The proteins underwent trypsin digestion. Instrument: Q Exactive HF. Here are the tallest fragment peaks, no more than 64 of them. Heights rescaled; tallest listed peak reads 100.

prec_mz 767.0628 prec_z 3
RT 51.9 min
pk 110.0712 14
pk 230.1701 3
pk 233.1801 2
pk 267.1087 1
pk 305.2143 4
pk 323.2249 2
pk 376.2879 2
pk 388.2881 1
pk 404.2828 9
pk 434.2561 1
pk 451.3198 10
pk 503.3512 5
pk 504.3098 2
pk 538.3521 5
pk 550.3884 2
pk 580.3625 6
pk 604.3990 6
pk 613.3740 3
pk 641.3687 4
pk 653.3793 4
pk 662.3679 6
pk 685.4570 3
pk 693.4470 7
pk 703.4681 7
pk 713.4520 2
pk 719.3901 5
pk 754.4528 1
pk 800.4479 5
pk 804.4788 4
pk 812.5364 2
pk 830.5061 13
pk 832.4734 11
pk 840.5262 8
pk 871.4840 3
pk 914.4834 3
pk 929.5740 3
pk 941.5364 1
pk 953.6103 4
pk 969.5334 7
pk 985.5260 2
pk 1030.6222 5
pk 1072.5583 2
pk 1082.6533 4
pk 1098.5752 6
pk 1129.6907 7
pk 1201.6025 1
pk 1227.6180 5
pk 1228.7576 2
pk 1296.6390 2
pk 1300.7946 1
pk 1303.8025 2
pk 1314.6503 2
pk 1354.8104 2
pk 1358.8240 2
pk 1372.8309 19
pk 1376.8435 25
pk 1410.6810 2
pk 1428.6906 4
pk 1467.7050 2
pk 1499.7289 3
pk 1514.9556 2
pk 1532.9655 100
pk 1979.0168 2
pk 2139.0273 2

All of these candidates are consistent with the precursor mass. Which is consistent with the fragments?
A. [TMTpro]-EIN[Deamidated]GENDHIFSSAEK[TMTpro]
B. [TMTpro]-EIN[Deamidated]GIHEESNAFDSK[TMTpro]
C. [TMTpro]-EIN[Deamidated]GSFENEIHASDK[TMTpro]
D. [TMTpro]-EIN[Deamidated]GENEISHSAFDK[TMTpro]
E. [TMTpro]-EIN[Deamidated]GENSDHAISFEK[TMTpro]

[TMTpro]-EIN[Deamidated]GIHEESNAFDSK[TMTpro] (B). Matched fragment ions of the b and y series: 5 for A, 19 for B, 5 for C, 6 for D and 5 for E.

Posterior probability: 98%
Identified fragments:
mz,ion
110.0712,H immonium
305.2143,intact tag
434.2561,b1
451.3198,y1
538.3521,y2
653.3793,y3
662.3679,b3
719.3901,b4
800.4479,y4
804.4788,a5
832.4734,b5
871.4840,y5
941.5364,a6
969.5334,b6
985.5260,y6
1072.5583,y7
1098.5752,b7
1201.6025,y8
1227.6180,b8
1296.6390,b9-18
1314.6503,b9
1410.6810,b10-18
1428.6906,b10
1467.7050,y10
1499.7289,b11